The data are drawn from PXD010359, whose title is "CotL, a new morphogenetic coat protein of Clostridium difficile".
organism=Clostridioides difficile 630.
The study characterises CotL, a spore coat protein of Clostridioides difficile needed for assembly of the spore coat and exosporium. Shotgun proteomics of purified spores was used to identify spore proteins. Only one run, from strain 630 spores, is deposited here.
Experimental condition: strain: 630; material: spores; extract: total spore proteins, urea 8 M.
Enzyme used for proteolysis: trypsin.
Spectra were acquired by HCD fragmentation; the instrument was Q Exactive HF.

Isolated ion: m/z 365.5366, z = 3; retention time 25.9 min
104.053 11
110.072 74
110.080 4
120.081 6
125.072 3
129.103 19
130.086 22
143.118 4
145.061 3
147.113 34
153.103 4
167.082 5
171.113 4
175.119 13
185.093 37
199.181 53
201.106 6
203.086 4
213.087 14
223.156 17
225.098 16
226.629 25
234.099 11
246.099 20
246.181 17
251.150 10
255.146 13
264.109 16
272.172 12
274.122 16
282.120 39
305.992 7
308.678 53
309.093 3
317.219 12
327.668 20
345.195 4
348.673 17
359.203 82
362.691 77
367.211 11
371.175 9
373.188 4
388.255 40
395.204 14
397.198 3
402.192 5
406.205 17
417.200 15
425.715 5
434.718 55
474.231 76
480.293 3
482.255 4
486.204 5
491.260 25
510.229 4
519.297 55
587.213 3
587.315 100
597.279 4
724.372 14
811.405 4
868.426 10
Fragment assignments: 175.119 [y1 +R]; 272.172 [y2 +P]; 359.203 [y3 +S]; 474.231 [y4 +D]; 587.315 [y5 +I]; 724.372 [y6 +H]; 362.691 [y6++]; 811.405 [y7 +S]; 406.205 [y7++]; 868.426 [y8 +G]; 434.718 [y8++]; 491.260 [y9++ +I]; 255.146 [y2-NH3]; 397.198 [y7-H2O++]; 425.715 [y8-H2O++]; 482.255 [y9-H2O++]; 199.181 [a2]; 143.118 [internal-IG-CO]; 145.061 [internal-GS]; 167.082 [internal-SP-H2O]; 171.113 [internal-IG]; 185.093 [internal-SP]; 223.156 [internal-HI-CO]; 225.098 [internal-SH]; 251.150 [internal-HI]; 264.109 [internal-GSH-H2O]; 282.120 [internal-GSH]; 395.204 [internal-IGSH]; 110.072 [imm H]
Best hit: IIGSHIDSPR [near certain, 99%]
Elemental formula: C47H79N15O15; Mass error: -0.0 ppm; Backbone bonds with an ion: 9 of 9; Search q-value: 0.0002; From protein: M18 family aminopeptidase (CD630_10720, Q18AS5); Protein positions: 99-108